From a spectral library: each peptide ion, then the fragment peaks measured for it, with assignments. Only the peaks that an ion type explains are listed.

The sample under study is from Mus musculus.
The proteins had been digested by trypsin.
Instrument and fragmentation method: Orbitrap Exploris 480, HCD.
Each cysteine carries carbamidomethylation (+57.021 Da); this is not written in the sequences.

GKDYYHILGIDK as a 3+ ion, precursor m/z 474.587
110.071 47 imm(H)
129.102 100 y1-H2O
130.086 27 y1-NH3
136.075 36 imm(Y)
147.113 50 y1
186.124 9 b2
244.130 8 y2-H2O
262.138 16 y2
382.672 8 b6++
432.246 15 y4
545.326 19 y5
658.413 11 y6
764.333 11 b6
Estimated confidence: firm

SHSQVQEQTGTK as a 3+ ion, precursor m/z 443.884
110.071 41 imm(H)
129.102 96 y1-H2O
130.086 39 y1-NH3
147.113 74 y1
197.103 13 a2
225.098 100 b2
248.160 17 y2
294.120 12 b3-H2O
305.183 23 y3
312.132 26 b3
406.231 36 y4
422.176 47 b4-H2O
440.188 99 b4
517.263 24 y5-NH3
534.290 15 y5
539.256 39 b5
645.319 22 y6-H2O
663.340 43 y6
667.314 12 b6
774.370 28 y7-NH3
791.393 11 y7
Estimated confidence: firm

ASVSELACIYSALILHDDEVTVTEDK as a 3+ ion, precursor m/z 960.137
110.071 57 imm(H)
129.102 62 y1-H2O
130.086 39 y1-NH3
136.075 95 imm(Y)
147.113 77 y1
159.076 32 b2
240.133 69 b3-H2O
262.140 49 y2
330.167 52 int SEL
456.207 32 b5-H2O
492.229 100 y4
569.291 45 b6-H2O
692.351 49 y6
892.945 30 y16++
974.476 47 y17++
1035.497 33 y9
1111.034 30 y19++
1111.544 66 y19++ M+1
1146.565 73 y20++
1150.513 56 y10
1287.567 92 y11
1400.667 77 y12
1513.747 32 y13
Estimated confidence: firm

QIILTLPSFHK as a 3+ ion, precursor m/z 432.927
110.071 52 imm(H)
120.081 100 imm(F)
129.102 30 y1-H2O
130.087 17 y1-NH3
147.113 18 y1
187.145 12 int LT-CO
197.128 28 int LT-H2O
199.181 13 int II-CO
214.155 14 a2
215.139 10 int LT
224.139 13 b2-H2O
227.175 10 int II
242.150 15 b2
266.161 12 y2-H2O
284.171 21 y2
285.135 7 int FH
299.162 9 y5-H2O++
308.167 27 y5++
337.224 11 b3-H2O
355.233 7 b3
372.164 8 int SFH
431.241 8 y3
450.307 9 b4-H2O
518.274 20 y4
551.354 7 b5-H2O
597.309 7 y5-H2O
615.324 57 y5
829.455 9 y7
Estimated confidence: firm

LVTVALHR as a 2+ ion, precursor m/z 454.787
110.071 27 imm(H)
112.087 20 imm(R-NH3)
158.092 40 y1-NH3
175.119 93 y1
185.165 62 a2
213.159 21 b2
496.299 42 y4
595.367 23 y5
696.415 100 y6
Estimated confidence: firm